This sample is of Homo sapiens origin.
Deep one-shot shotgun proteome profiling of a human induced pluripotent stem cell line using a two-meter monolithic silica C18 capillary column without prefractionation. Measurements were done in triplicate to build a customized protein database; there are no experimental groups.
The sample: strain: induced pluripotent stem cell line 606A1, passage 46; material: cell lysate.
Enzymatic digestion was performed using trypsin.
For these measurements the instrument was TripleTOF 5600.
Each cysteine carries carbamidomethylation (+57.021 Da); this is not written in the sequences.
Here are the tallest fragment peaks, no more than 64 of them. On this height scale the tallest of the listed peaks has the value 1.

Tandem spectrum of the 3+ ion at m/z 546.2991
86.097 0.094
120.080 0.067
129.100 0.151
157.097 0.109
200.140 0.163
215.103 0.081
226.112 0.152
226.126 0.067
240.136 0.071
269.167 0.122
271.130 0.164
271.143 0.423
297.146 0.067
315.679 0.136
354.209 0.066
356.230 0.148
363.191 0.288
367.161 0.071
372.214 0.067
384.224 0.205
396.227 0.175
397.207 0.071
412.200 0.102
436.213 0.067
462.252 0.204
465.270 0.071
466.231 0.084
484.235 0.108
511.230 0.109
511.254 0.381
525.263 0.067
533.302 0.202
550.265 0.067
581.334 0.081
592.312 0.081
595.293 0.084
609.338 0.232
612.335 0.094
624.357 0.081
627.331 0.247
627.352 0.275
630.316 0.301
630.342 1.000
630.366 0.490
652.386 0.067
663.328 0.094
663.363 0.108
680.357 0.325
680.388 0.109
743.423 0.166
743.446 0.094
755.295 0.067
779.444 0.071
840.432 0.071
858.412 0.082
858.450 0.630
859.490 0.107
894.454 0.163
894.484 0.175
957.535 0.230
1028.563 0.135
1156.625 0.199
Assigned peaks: 630.342 y(6) | 858.450 y(8) | 271.143 b(3) | 511.254 int. PGAAVD | 363.191 y(3) | 627.331 y(13)(2+) | 609.338 b(7) | 957.535 y(9) | 384.224 b(4) | 462.252 y(4) | 533.302 y(5) | 1156.625 y(12) | 396.227 int. PGAAV | 743.423 y(7) | 894.454 b(10) | 129.100 a(2) | 356.230 a(4) | 315.679 y(6)(2+) | 1028.563 y(10) | 157.097 b(2) | 612.335 y(6)-H2O | 86.097 Imm-L/I | 592.312 b(7)-NH3 | 215.103 int. VD | 397.207 int. DLPA | 779.444 b(9) | 840.432 y(8)-H2O | 372.214 y(7)(2+)
Possible sequences:
#1 GVNLPGAAVDLPAVSEK: near certain, 99%
Molecular formula: C72H121N19O24; Mass error: -4.7 ppm; Bonds covered: 12 of 16; Order not shown by the fragments: G1-V2, G6-A7, S15-K17